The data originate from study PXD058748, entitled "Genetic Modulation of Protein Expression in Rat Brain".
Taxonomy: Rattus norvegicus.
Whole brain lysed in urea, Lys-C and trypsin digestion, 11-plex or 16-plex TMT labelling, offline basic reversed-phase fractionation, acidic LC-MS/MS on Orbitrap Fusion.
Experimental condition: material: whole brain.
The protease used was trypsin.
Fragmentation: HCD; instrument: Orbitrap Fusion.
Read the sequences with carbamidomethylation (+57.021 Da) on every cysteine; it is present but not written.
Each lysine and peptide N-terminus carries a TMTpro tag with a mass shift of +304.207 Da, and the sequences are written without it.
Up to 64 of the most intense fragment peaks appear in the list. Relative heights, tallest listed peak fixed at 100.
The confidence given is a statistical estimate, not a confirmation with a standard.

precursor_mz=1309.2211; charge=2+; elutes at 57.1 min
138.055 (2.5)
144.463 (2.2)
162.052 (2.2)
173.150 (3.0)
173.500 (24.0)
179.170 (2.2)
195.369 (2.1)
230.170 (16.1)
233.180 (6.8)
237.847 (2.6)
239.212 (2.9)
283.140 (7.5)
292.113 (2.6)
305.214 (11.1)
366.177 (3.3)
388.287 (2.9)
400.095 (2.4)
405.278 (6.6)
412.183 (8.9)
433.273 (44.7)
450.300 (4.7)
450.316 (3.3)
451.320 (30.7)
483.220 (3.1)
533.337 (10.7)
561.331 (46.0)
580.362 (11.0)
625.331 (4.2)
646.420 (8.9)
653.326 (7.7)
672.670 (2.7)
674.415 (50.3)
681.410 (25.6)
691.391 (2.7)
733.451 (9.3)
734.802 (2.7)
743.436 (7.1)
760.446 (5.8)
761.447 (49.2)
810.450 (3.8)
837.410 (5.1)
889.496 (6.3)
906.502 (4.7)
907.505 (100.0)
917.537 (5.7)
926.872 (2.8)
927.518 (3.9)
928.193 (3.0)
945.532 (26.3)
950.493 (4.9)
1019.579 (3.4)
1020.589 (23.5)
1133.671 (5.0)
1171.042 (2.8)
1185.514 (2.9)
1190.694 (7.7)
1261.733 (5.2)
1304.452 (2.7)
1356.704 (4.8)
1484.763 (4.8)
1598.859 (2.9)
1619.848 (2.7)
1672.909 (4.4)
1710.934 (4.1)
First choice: QQLSPSPGQEAGILPETEK
Probability: 99%
Modifications: only the fixed ones | Molecular formula: C102[13C]14H191N25[15N]4O38 | Mass error: +0.8 ppm | Matched intensity: 78% | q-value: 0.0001 | Order taken from the database: P5-S6, P7-E10
Labelled peaks: 907.505 -> y5, 674.415 -> b3, 761.447 -> b4, 561.331 -> b2, 433.273 -> b1, 451.320 -> y1, 945.532 -> b6, 681.410 -> y3, 1020.589 -> y6, 305.214 -> whole tag, 580.362 -> y2, 533.337 -> a2, 733.451 -> a4, 646.420 -> a3, 412.183 -> int(PGQE), 1190.694 -> y8, 283.140 -> int(PGQ), 743.436 -> b4-H2O, 405.278 -> a1, 889.496 -> y5-H2O, 917.537 -> a6, 1261.733 -> y9, 1133.671 -> y7, 1484.763 -> b12, 1356.704 -> b10, 1672.909 -> y13, 1710.934 -> b14, 927.518 -> b6-H2O, 810.450 -> y4, 483.220 -> int(PGQEA)